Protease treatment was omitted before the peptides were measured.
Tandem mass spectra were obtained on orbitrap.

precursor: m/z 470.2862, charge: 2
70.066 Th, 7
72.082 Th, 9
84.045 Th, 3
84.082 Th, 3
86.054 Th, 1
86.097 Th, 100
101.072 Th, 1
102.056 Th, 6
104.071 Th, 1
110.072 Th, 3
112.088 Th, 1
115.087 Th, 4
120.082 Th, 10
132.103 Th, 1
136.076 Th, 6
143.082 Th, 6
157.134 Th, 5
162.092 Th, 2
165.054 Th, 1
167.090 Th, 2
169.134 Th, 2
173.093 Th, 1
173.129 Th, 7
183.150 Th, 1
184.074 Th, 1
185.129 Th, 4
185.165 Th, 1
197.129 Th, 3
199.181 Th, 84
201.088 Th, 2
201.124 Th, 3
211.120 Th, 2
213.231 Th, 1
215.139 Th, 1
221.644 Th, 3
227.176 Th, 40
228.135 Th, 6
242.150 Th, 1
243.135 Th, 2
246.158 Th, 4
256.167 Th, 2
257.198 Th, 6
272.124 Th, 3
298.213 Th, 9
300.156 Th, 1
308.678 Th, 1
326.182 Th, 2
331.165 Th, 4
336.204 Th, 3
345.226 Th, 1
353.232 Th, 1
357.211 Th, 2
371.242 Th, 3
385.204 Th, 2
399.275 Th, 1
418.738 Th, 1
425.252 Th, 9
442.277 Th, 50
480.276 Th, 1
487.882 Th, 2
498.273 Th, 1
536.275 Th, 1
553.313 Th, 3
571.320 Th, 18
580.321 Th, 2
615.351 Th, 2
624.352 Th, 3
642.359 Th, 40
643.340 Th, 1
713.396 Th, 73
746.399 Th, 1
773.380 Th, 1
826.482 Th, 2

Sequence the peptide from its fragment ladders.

The precursor m/z of 470.2862 at charge 2+ translates to a neutral mass of 938.558 Da.

y series, C-terminal end first, starting from the mass of water plus a proton (19.018):
y2 246.158: +227.140 = maybe A + R, or L/I + N, or Q + V; order not shown
y3 345.226: +99.068 = V
y4 442.277: +97.051 = P
y5 571.320: +129.043 = E
y6 642.359: +71.039 = A
y7 713.396: +71.037 = A
y8 826.482: +113.086 = L/I
Difference between MH+ and the last y ion: 113.08 = L/I

The b ladder begins at 1.007 (a proton) and is read from the N-terminus:
b2 227.176: +226.169 = a gap consistent with L/I + L/I
b3 298.213: +71.037 = A

That gives LLAAEPV(227.140 Da); these steps do not settle the rest. Each L may be isoleucine.

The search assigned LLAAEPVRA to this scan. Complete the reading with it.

RA accounts for the 227.140 gap (calc. 227.138).
Whole peptide: calculated 938.555 Da, measured 938.558.

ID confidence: 99%
Interpreted peaks: 86.097: imm(L/I); 199.181: a2; 713.396: y7; 442.277: y4; 227.176: b2; 642.359: y6; 571.320: y5; 72.082: imm(V); 298.213: b3; 425.252: y4-NH3; 70.066: imm(P); 143.082: int AA; 102.056: imm(E); 157.134: int LA-CO; 115.087: int AA-CO; 185.129: int LA; 246.158: y2; 197.129: int PV; 221.644: y4 2+; 624.352: y6-H2O; 272.124: int AAE; 553.313: y5-H2O; 84.045: imm(E-H2O); 201.088: int AE; 256.167: int LAA; 826.482: y8; 169.134: int PV-CO; 353.232: int PVR; 173.093: int AE-CO; 112.088: imm(R-NH3); 345.226: y3